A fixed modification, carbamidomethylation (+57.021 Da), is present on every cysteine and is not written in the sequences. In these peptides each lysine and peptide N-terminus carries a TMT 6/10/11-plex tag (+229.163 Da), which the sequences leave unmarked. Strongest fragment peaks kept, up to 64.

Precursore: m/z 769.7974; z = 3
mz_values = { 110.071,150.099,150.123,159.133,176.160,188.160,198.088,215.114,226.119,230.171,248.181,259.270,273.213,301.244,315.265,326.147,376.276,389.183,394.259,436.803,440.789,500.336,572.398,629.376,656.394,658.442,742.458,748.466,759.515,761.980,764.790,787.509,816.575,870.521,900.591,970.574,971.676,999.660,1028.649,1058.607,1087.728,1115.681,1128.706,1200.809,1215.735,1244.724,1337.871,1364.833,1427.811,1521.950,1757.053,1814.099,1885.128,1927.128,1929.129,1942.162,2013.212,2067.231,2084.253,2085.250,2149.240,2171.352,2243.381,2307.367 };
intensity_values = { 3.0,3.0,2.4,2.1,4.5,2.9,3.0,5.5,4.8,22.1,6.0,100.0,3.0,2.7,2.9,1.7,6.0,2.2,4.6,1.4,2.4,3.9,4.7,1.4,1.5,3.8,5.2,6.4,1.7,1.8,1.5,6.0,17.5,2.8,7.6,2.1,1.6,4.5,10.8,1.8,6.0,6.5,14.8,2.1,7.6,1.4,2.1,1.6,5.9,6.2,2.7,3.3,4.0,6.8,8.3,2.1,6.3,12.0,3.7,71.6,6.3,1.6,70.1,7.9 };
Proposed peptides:
- AKEIVESPDM[Oxidation]KK (0.90)
Molecular formula: C91[13C]16H183N19[15N]4O29S; Calculated monoisotopic mass: 2306.3691 Da; Error: +0.6 ppm; Intensity explained: 26%; From protein: Small, acid-soluble spore protein H (sspH, O31552); Location: 6-17; Protein's organism: Bacillus subtilis; Residues whose order the peaks leave open: A1-E3, P8-D9, M10-K11
Assignments: 230.171 (intact tag), 273.213 (a1), 376.276 (y1), 394.259 (b3(2+)), 440.789 (y3(2+)), 500.336 (b5(2+)), 748.466 (prec-CH4SO(3+)), 759.515 (a3), 787.509 (b3), 816.575 (y3-CH4SO), 900.591 (b4), 999.660 (b5), 1028.649 (y5-CH4SO), 1115.681 (y6-CH4SO), 1128.706 (b6), 1215.735 (b7), 1244.724 (y7-CH4SO), 1427.811 (b9), 2307.367 (prec)

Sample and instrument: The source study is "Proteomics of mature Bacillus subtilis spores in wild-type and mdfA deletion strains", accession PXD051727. The sample derives from Bacillus subtilis PY79. Recorded for this sample: strain: PY79; material: mature spores; extract: high pH reversed-phase peptide fraction; fraction: 5. Proteins were proteolysed with trypsin. Instrument | Orbitrap Fusion.